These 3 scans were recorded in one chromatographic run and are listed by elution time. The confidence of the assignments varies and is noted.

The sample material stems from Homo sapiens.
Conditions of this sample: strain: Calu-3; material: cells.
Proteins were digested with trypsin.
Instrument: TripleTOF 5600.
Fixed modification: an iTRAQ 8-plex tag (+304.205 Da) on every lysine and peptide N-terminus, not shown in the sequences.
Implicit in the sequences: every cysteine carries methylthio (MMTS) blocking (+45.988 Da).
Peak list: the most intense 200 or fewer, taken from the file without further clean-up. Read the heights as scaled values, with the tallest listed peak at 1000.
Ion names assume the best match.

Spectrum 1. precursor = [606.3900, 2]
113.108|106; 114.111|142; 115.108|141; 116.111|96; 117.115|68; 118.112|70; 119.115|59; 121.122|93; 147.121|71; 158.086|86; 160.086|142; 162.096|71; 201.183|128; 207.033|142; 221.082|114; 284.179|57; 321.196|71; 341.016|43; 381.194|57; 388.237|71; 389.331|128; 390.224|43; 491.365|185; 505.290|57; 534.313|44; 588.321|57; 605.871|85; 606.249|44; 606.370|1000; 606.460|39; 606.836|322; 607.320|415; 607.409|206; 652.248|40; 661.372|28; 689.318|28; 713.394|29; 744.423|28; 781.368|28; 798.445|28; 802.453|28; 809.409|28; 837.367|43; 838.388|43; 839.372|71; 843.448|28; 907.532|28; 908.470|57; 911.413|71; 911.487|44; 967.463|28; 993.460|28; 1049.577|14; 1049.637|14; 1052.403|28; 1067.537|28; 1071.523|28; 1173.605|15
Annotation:
113.11,tag reporter
114.11,tag reporter
115.11,tag reporter
116.11,tag reporter
117.12,tag reporter
118.11,tag reporter
119.12,tag reporter
121.12,tag reporter
388.24,y3
Candidate sequences:
1) IIHRGRR: 25%
2) other: 75%

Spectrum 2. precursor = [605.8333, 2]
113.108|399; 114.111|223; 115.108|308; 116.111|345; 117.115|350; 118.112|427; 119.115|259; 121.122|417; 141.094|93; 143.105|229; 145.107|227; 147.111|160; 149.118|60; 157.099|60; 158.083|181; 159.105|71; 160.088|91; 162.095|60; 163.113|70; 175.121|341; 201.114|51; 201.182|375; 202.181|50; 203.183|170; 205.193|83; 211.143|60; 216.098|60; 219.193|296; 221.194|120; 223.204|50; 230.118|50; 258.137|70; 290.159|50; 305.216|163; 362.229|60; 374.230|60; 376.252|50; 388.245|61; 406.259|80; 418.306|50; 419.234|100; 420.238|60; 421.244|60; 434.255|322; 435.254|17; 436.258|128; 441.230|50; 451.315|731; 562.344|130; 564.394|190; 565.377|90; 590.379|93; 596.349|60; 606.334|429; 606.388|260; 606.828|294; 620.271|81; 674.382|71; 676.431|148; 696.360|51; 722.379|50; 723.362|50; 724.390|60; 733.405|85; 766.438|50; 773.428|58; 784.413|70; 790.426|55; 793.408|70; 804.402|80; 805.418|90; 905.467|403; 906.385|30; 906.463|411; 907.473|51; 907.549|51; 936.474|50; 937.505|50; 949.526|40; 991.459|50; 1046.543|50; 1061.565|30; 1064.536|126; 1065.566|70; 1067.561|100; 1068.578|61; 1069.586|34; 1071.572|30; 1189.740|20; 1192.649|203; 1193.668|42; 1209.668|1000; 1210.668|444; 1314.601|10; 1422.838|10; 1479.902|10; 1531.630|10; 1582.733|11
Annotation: none
Candidate sequences: unidentified

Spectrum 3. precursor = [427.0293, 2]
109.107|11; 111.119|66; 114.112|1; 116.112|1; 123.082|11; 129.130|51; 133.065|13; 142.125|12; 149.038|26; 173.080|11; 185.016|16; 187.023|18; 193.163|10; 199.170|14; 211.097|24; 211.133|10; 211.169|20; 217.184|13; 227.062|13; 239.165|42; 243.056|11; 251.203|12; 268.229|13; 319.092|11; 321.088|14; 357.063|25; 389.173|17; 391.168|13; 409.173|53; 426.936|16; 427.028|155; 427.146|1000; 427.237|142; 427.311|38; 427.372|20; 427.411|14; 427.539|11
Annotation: none
Candidate sequences: not identified